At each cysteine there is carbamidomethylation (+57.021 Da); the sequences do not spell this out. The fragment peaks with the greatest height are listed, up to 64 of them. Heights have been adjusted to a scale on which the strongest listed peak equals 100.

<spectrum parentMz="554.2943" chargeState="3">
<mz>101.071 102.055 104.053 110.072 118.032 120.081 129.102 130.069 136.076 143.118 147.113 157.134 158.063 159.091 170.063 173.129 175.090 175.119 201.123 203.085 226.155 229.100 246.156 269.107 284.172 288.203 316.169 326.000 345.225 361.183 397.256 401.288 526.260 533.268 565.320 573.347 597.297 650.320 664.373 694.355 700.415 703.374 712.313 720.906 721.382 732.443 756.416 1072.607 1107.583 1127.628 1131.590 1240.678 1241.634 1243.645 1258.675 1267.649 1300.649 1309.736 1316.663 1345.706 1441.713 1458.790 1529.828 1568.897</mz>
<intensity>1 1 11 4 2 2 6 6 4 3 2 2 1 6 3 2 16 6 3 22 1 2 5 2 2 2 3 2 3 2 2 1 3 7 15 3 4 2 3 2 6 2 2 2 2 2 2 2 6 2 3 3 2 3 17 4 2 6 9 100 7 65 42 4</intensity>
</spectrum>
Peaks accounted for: 102.06 immonium E, 104.05 immonium M, 173.13 internal IS-CO, 175.09 a2, 175.12 y1, 201.12 internal IS, 203.09 b2, 316.17 b3, 565.32 y10++, 573.35 y4, 721.38 y13-NH3++, 756.42 y14-H2O++, 1072.61 y9, 1258.68 y11, 1345.71 y12, 1458.79 y13, 1529.83 y14
Top hit: MAISEGGLLTDEIRR, probability 99%
Mods: none; Theoretical neutral mass: 1659.8614 Da; Error: -0.2 ppm; Bond coverage: 8 of 14; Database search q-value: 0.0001; Source protein: TBC1 domain family member 20 (TBC1D20, Q96BZ9); Location: 53-67; Protein's organism: Homo sapiens; Precursor neutral mass: 1659.861 Da; Stretches of unproven order: G7-D11, E12-R14

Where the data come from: Organism of origin: Homo sapiens. DSP-crosslinked HCT116 lysates; antibody pull-down on protein G magnetic beads, on-column trypsin digestion, C18 StageTips; 50 cm PepMap column, 140 min gradient, Q Exactive Plus, data-dependent top-10 HCD; MaxQuant/Andromeda peak lists. Recorded for this sample: strain: HCT116; material: cells; treatment: DSP crosslinking; extract: immunoprecipitation, on-bead tryptic digest. Protein cleavage by trypsin. The data come from Q Exactive Plus. Note that fragments of known charge are reported as if singly charged.